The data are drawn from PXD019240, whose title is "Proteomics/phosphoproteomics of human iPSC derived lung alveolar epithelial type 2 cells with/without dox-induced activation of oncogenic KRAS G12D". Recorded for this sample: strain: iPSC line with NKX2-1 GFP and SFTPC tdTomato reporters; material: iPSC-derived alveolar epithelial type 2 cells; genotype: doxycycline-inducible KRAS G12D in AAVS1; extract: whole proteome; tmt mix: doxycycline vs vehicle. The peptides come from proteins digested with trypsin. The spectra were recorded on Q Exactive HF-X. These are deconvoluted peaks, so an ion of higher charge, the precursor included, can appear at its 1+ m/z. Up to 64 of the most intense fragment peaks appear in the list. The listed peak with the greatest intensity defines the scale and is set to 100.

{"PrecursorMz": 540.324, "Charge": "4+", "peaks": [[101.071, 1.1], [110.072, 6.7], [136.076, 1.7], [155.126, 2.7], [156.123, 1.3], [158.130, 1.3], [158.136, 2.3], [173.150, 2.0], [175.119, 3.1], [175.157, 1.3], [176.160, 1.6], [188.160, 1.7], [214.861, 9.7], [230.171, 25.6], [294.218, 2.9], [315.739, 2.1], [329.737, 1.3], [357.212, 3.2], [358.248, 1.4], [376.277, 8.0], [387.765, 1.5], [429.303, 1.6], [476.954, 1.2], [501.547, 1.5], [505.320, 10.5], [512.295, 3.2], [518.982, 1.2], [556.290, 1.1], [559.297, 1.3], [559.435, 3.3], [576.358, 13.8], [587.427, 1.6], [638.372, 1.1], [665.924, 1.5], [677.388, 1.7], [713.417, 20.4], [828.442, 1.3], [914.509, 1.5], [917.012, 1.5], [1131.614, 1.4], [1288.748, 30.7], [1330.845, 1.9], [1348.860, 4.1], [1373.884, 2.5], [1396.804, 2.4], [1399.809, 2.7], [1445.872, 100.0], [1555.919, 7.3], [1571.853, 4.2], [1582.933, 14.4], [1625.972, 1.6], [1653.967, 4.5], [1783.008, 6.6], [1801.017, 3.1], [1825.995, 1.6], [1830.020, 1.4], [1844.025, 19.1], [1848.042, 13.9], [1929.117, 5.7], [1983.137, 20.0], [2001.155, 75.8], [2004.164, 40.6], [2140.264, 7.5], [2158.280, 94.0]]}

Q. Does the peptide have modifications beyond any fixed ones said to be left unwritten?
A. Yes. The peptide carries the following: a TMT 6/10/11-plex tag on the N-terminus, a TMT 6/10/11-plex tag on K1, a TMT 6/10/11-plex tag on K6 and a TMT 6/10/11-plex tag on K12.

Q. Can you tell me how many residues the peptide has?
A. Its length is 12 residues.

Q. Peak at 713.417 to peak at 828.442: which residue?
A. Here the gap is 115.025, a match for aspartate (D) with its residue mass of 115.027.

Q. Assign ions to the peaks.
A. 1445.872: b8, 2158.280: parent, 230.171: intact tag, 713.417: y4, 1582.933: b9, 576.358: y3, 505.320: y2, 376.277: y1, 110.072: Imm-H, 1783.008: b11, 1653.967: b10, 1571.853: y11, 559.435: a1, 357.212: y4²⁺, 294.218: b1²⁺, 1330.845: b7, 1625.972: a10, 587.427: b1, 665.924: b7²⁺, 358.248: b3²⁺, 828.442: y5, 329.737: b2²⁺

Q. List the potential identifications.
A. (tmt)-K(tmt)AGSGK(tmt)NDHAEK(tmt)
P(correct): 99%
Runners-up: nothing close

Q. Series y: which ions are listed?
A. y1, y2, y3, y4, y5 and y11.